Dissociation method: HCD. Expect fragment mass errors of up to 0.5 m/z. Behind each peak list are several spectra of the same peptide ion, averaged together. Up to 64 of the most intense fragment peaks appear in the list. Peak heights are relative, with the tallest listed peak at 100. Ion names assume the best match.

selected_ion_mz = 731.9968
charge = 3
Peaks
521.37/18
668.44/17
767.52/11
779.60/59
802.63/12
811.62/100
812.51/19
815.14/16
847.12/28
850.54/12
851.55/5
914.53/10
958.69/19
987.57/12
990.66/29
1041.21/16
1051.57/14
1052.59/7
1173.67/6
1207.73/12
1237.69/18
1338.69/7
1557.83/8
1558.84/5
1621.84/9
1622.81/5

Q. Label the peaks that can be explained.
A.
521.37	y5
668.44	y6 +F
767.52	y7 +V
914.53	y8 +M(+15.99)
1051.57	y9 +H
1237.69	y10 +W
1338.69	y11 +T
1621.84	y14 +PGE
811.62	y14^2
847.12	y15^2 +A
990.66	y18^2 +GDD
1041.21	y19^2 +T
802.63	y14-H2O^2
1052.59	y9 M+1
1622.81	y14 M+1

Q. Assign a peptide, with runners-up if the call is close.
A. ITGDDAPGETWHM(+15.99)VFSTEGK (prob. 0.95)